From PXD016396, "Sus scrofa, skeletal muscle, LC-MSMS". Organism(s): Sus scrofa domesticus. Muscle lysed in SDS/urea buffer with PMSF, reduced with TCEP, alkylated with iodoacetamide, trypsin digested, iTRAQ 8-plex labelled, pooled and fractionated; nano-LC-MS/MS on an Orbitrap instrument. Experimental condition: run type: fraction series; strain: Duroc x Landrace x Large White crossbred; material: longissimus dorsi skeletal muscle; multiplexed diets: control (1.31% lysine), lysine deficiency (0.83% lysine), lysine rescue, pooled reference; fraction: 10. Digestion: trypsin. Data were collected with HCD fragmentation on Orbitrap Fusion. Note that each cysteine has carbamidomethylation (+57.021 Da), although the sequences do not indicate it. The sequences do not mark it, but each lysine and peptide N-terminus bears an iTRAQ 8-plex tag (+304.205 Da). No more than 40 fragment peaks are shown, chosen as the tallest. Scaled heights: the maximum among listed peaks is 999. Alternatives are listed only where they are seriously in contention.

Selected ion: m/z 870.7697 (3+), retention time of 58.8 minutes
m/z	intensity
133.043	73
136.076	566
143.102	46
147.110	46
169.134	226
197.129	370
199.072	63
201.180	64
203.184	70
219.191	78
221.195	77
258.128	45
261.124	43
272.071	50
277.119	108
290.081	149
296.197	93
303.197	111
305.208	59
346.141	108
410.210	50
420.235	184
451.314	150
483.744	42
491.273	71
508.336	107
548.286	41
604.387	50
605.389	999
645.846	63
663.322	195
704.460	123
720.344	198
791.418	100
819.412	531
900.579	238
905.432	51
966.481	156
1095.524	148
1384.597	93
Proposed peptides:
- DAGDGVFECEYYPVVPGK, almost certain
Modified residues: only the fixed ones
Formula: C104[13C]14H176N26[15N]2O36S
Calculated mass: 2609.2933 Da
Precursor mass error: -2.3 ppm
Matched intensity: 84%
Bonds covered: 13 of 17
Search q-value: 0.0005
Peaks accounted for: imm(C(cam)) at 133.04 | imm(Y) at 136.08 | internal-PV-CO at 169.13 | internal-PV at 197.13 | internal-YP at 261.12 | internal-EC-H2O at 272.07 | internal-FE at 277.12 | internal-EC at 290.08 | internal-PVV at 296.20 | y3++ at 303.20 | b1+ at 420.24 | y1+ at 451.31 | b2+ at 491.27 | y2+ at 508.34 | y3+ at 605.39 | b4+ at 663.32 | y4+ at 704.46 | b5+ at 720.34 | a6+ at 791.42 | b6+ at 819.41 | y6+ at 900.58 | b7+ at 966.48 | b8+ at 1095.52 | b10+ at 1384.60